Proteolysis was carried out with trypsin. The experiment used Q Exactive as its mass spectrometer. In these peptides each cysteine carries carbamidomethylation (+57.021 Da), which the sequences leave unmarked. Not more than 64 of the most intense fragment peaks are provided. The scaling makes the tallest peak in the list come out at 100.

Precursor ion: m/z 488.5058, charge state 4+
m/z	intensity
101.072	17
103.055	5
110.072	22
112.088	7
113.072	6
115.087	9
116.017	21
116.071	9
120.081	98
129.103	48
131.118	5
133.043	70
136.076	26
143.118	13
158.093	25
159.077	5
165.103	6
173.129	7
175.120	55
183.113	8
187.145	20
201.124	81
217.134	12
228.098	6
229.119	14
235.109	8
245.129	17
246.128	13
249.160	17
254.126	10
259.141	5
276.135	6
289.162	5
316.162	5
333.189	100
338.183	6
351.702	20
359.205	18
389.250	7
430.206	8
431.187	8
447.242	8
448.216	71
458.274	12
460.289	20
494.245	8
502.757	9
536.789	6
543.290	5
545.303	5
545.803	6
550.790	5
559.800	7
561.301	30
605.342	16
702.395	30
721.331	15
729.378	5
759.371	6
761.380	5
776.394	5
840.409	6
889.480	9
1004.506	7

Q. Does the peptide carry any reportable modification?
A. Yes. Reportable: deamidation on N1.

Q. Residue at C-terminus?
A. It is arginine (R).

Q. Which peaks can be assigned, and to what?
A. 175.120 [y(1)+ +R], 333.189 [y(3)+ +GT], 448.216 [y(4)+ +D], 561.301 [y(5)+ +L], 721.331 [y(6)+ +C], 229.119 [b(2)+ +N[Deamidated]L], 729.378 [b(6)+], 1004.506 [b(8)+ +FQ], 502.757 [b(8)++], 158.093 [y(1)-NH3+], 259.141 [y(2)-NH3+], 316.162 [y(3)-NH3+], 430.206 [y(4)-H2O+], 431.187 [y(4)-NH3+], 543.290 [y(5)-H2O+], 494.245 [b(8)-NH3++], 550.790 [b(9)-NH3++], 201.124 [a(2)+], 159.077 [internal GT], 276.135 [internal FQ], 101.072 [Imm-Q], 112.088 [Imm-R-NH3], 120.081 [Imm-F], 133.043 [Imm-C(cam)]

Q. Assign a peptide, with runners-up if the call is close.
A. N[Deamidated]LKKEDFQLLCLDGTR (near certain)